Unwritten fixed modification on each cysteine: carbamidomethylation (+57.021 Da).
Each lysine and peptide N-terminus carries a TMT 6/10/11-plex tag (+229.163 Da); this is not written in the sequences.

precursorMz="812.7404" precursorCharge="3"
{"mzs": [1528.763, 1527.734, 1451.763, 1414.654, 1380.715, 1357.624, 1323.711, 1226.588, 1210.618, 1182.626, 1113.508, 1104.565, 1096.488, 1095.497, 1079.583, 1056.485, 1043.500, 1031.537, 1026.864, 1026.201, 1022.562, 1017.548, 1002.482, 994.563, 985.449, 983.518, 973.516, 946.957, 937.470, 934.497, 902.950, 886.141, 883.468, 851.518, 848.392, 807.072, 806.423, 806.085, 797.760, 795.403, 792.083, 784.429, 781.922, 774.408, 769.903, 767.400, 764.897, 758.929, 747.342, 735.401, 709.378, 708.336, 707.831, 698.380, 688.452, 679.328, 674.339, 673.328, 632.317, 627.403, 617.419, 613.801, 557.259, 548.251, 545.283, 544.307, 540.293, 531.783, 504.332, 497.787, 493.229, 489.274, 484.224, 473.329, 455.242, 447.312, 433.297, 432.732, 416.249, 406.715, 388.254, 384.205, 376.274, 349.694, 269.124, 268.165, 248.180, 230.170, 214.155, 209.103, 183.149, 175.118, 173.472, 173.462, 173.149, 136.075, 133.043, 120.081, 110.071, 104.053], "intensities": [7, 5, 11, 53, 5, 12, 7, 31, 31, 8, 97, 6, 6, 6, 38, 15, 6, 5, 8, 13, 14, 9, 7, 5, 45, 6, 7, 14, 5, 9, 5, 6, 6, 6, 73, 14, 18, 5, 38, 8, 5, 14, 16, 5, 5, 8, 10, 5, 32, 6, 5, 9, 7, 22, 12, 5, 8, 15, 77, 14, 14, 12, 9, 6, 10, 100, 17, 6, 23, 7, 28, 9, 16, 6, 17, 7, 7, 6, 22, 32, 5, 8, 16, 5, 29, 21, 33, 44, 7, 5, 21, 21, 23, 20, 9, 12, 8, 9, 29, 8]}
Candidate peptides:
  WQPGNPIGMIGAHTDSPCLR, 99%
Chemical formula: C103[13C]4H167N30[15N]O30S2 | Theoretical neutral mass: 2435.2041 Da | Error: -1.9 ppm | Neutral mass: 2435.199 Da
Explained peaks: imm M at 104.05, imm H at 110.07, imm C(cam) at 133.04, y(1)+ at 175.12, internal-AH at 209.10, intact tag at 230.17, internal-PIG at 268.17, internal-PGN at 269.12, a(1)+ at 388.25, b(1)+ at 416.25, y(8)-H2O++ at 484.22, y(8)++ at 493.23, b(2)+ at 544.31, y(4)+ at 545.28, y(10)-H2O++ at 548.25, y(10)++ at 557.26, y(11)++ at 613.80, y(5)+ at 632.32, b(4)+ at 698.38, y(13)++ at 707.83, y(13)++ isotope at 708.34, y(6)+ at 747.34, b(5)-NH3+ at 795.40, precursor-NH3+++ at 807.07, y(7)+ at 848.39, b(15)++ at 902.95, b(16)-H2O++ at 937.47, y(18)++ at 946.96, y(8)+ at 985.45, a(7)+ at 994.56, y(19)-NH3++ at 1002.48, b(7)+ at 1022.56, y(9)+ at 1056.49, b(8)+ at 1079.58, y(10)-H2O+ at 1095.50, y(10)-NH3+ at 1096.49, y(10)+ at 1113.51, a(9)+ at 1182.63, b(9)+ at 1210.62, y(11)+ at 1226.59, b(10)+ at 1323.71, y(12)+ at 1357.62, b(11)+ at 1380.72, y(13)+ at 1414.65, b(12)+ at 1451.76, y(14)+ at 1527.73

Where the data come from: The sample was prepared from Thermochaetoides thermophila. Experimental condition: strain: CGMCC 3.17990; material: mycelium; medium: CCM medium; time: 3 days growth; temperature: 30, 50 and 55 °C mixed in one TMT set; fraction: 1. Protease for the digest: trypsin. Recorded with HCD fragmentation (instrument: Q Exactive Plus).